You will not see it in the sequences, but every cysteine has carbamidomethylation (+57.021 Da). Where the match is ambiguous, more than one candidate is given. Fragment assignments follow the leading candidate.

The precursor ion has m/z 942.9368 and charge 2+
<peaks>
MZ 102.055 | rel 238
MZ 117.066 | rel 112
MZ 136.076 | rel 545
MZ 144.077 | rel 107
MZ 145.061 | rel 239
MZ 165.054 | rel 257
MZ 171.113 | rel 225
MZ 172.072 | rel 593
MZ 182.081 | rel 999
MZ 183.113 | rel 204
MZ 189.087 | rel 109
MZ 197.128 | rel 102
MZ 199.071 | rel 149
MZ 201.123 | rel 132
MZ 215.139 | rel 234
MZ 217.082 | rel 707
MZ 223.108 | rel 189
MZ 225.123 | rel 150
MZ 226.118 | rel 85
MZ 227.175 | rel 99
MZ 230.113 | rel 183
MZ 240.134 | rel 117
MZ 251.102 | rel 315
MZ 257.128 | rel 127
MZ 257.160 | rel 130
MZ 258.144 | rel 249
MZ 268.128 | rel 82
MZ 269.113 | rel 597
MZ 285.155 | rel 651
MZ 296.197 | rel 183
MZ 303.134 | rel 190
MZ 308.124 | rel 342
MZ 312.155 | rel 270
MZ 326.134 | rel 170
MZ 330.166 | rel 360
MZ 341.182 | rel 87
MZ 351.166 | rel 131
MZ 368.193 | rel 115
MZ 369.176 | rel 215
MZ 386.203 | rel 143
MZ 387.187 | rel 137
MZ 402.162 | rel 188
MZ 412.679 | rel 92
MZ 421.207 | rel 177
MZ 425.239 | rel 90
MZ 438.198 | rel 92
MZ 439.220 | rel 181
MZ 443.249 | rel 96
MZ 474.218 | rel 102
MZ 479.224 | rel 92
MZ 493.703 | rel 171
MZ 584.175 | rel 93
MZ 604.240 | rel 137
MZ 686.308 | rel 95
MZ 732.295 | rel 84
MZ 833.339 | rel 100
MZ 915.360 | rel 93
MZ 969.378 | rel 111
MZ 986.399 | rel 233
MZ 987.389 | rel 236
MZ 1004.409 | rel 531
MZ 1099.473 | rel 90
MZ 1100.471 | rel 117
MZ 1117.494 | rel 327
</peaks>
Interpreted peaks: 182.081 -> y_1, 269.113 -> y_2, 326.134 -> y_3, 439.220 -> y_4, 172.072 -> b_2, 285.155 -> b_3, 386.203 -> b_4, 686.308 -> b_7, 1004.409 -> b_10, 1117.494 -> b_11, 251.102 -> y_2-18, 308.124 -> y_3-18, 421.207 -> y_4-18, 268.128 -> b_3-17, 368.193 -> b_4-18, 369.176 -> b_4-17, 915.360 -> b_9-18, 986.399 -> b_10-18, 987.389 -> b_10-17, 1099.473 -> b_11-18, 1100.471 -> b_11-17, 144.077 -> a_2, 257.160 -> a_3, 117.066 -> internal GS-28, 145.061 -> internal GS, 171.113 -> internal GI, 183.113 -> internal IS-18, 189.087 -> internal SE-28, 197.128 -> internal IT-18, 199.071 -> internal SE-18, 201.123 -> internal IS, 215.139 -> internal IT, 217.082 -> internal SE, 227.175 -> internal II, 230.113 -> internal TQ, 240.134 -> internal LGS-18, 258.144 -> internal LGS, 312.155 -> internal ISE-18, 330.166 -> internal ISE, 387.187 -> internal SELG, 402.162 -> internal TQGD, 443.249 -> internal IISE, 102.055 -> immonium E, 136.076 -> immonium Y
Potential peptides:
1. NGITQGDCSAIISELGSY (99%)
Elemental formula: C78H125N21O31S
Theoretical neutral mass: 1883.8571 Da
Explained intensity: 81%
Backbone bonds with an ion: 10 of 17
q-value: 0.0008
Specificity: one end was not made by the enzyme
Stretches of unproven order: N1-G2, Q5-D7, C8-A10, I12-E14

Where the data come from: Sample species: Synechococcus elongatus PCC 7942 = FACHB-805. The study examines how thylakoid membranes and photosynthetic complexes are formed in the cyanobacterium Synechococcus elongatus PCC 7942. Thylakoid biogenesis was modulated by light: cultures were grown 14 days under growth light or high light, then the high-light culture was moved to low light for 5 days. Thylakoid membrane proteomes were compared across these stages by label-free quantification. Isolated thylakoid membranes digested in-solution with trypsin (Rapigest, ammonium bicarbonate), C18 StageTip desalting; nanoLC-MS/MS on a Q Exactive in data-dependent top-10 mode; label-free quantification in Progenesis QI. Recorded for this sample: strain: PCC 7942; material: isolated thylakoid membranes; genotype: wild type; medium: BG11; treatment: growth light (40 µmol photons m-2 s-1); time: 14 days. Cleavage enzyme: trypsin. The peptides were measured on Q Exactive.